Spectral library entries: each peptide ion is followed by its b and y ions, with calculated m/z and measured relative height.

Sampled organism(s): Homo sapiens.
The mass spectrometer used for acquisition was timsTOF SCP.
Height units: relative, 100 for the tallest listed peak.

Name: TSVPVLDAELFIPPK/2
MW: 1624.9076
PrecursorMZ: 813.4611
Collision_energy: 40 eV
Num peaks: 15
244.166 32 y2+
288.155 52 b3+
341.218 100 y3+
385.208 9 b4+
454.302 29 y4+
484.277 48 b5+
597.361 45 b6+
601.371 36 y5+
712.388 69 b7+
783.425 39 b8+
843.497 33 y7+
914.535 26 y8+
1029.562 28 y9+
1142.646 29 y10+
1338.767 33 y12+

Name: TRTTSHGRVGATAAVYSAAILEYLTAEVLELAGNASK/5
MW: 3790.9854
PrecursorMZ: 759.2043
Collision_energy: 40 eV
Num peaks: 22
234.145 53 y2+
305.182 33 y3+
419.225 43 y4+
449.236 44 b8++
476.246 48 y5+
527.281 38 b10++
547.283 33 y6+
562.800 35 b11++
613.323 51 b12++
648.842 62 b13++
660.367 100 y7+
684.342 49 b6+
684.361 52 b14++
733.895 59 b15++
789.410 26 y8+
815.426 59 b16++
854.444 45 y16++
894.461 82 b18++
902.494 12 y9+
929.980 50 b19++
1001.563 40 y10+
1107.585 39 b22++

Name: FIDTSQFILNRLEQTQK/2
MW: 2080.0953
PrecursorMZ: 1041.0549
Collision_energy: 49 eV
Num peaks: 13
275.171 67 y2+
376.187 77 b3+
376.219 100 y3+
477.234 93 b4+
504.278 89 y4+
633.320 55 y5+
692.325 81 b6+
746.404 65 y6+
839.393 57 b7+
902.505 56 y7+
1065.562 81 b9+
1129.632 92 y9+
1242.716 56 y10+

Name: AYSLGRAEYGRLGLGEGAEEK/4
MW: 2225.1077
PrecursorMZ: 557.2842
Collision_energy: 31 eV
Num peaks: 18
235.108 42 b2+
276.155 100 y2+
322.140 43 b3+
331.653 64 y6++
360.164 64 y7++
405.198 42 y3+
476.235 39 y4+
533.257 69 y5+
689.852 73 y13++
719.321 29 y7+
719.383 74 b7+
754.373 26 y14++
789.892 40 y15++
848.426 28 b8+
875.947 40 b17++
889.426 83 y9+
975.987 39 b19++
1002.510 37 y10+

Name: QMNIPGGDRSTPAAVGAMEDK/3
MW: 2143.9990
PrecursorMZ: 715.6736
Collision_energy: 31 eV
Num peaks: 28
260.106 24 b2+
262.140 15 y2+
374.149 25 b3+
391.182 14 y3+
487.233 35 b4+
494.742 23 y10++
522.223 7 y4+
528.748 22 b10++
579.272 27 b11++
584.286 18 b5+
593.260 10 y5+
641.308 9 b6+
650.281 13 y6+
663.317 21 b13++
749.350 19 y7+
752.857 26 y15++
776.880 20 b16++
781.367 23 y16++
820.387 17 y8+
829.894 100 y17++
877.919 32 b18++
886.436 27 y18++
891.424 23 y9+
942.441 22 b19++
943.457 34 y19++
988.477 8 y10+
1008.977 26 y20++
1157.537 14 b11+

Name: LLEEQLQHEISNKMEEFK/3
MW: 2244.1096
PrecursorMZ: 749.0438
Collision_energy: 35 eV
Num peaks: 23
227.175 95 b2+
294.181 20 y2+
356.218 20 b3+
406.205 64 y6++
463.226 78 y7++
485.261 50 b4+
506.742 65 y8++
563.284 68 y9++
683.307 84 y5+
696.335 57 y11++
726.403 18 b6+
760.364 63 y12++
811.402 48 y6+
816.906 33 y13++
847.433 75 b14++
880.935 42 y14++
911.954 84 b15++
945.457 63 y15++
976.475 63 b16++
991.521 45 b8+
1009.978 50 y16++
1012.477 100 y8+
1066.520 63 y17++